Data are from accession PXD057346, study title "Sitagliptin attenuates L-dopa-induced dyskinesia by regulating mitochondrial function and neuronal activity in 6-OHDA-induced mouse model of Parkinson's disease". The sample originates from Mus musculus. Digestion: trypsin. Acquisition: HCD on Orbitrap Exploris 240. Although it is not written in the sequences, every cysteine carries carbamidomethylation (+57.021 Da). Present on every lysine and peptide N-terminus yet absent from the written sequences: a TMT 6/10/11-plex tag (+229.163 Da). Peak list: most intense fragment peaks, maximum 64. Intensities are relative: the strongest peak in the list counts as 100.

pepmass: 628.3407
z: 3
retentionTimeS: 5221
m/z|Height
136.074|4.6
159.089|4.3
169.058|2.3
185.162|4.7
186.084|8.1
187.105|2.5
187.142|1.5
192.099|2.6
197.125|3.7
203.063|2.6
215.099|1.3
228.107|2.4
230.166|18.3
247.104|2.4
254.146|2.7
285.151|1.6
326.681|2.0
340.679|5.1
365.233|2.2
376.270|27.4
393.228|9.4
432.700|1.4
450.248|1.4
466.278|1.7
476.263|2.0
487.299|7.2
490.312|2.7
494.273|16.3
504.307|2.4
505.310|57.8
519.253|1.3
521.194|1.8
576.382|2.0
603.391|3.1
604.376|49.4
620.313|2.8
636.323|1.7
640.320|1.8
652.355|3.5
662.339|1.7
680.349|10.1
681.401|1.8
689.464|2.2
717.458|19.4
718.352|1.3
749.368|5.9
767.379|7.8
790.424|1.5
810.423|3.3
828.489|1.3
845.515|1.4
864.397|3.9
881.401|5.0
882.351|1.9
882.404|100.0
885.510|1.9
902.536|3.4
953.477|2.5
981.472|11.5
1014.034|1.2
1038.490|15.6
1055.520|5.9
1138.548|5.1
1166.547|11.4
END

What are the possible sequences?
YTWSDVGQLVEK [high]

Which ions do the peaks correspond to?
y1 (376.270), y2 (505.310), y3 (604.376), y4 (717.458), y5 (845.515), y6 (902.536), b1 (393.228), b2 (494.273), b3 (680.349), b4 (767.379), b5 (882.404), b6 (981.472), b7 (1038.490), b8 (1166.547), y2-H2O (487.299), y5-NH3 (828.489), y6-NH3 (885.510), b2-H2O (476.263), b3-H2O (662.339), b4-H2O (749.368), b5-H2O (864.397), a1 (365.233), a2 (466.278), a3 (652.355), a6 (953.477), a8 (1138.548), int GQ (186.084), int DV-CO (187.105), int SD (203.063), int DV (215.099), int VGQ (285.151), immonium Y (136.074), immonium W (159.089), tag ion (230.166)

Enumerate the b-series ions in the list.
b1, b2, b3, b4, b5, b6, b7 and b8.